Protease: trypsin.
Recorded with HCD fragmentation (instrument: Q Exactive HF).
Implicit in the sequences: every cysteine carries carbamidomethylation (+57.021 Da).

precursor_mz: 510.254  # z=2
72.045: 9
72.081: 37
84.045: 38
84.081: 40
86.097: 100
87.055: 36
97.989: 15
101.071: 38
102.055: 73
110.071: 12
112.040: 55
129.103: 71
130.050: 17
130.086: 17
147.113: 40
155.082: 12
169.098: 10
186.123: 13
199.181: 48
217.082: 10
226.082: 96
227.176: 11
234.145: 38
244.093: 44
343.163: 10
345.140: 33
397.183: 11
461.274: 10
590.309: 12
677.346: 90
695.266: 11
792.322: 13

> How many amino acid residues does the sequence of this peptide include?
It contains 9 residues.

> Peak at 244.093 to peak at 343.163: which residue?
The match is valine (V): gap 99.070, residue mass 99.068.

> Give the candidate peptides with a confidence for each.
(ac)-SNVSEQVSK, probability 0.99

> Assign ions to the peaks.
{"imm V": 72.081, "imm E-H2O": 84.045, "imm K-NH3": 84.081, "imm N": 87.055, "imm Q": 101.071, "a1": 102.055, "y1-H2O": 129.103, "b1": 130.050, "y1-NH3": 130.086, "y1": 147.113, "internal SE": 217.082, "b2-H2O": 226.082, "y2": 234.145, "b2": 244.093, "b3": 343.163, "internal SEQ": 345.140, "y4": 461.274, "y5": 590.309, "y6": 677.346}

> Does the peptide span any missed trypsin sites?
Zero missed sites.

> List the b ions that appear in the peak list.
b1, b2 and b3.

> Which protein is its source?
TOM1-like protein 2 (tmyb-1, Q95QX5), residues 2 to 10.

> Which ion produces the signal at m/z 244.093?
For m/z 244.093, the assignment is b2: the first 2 residues (SN), charge 1+.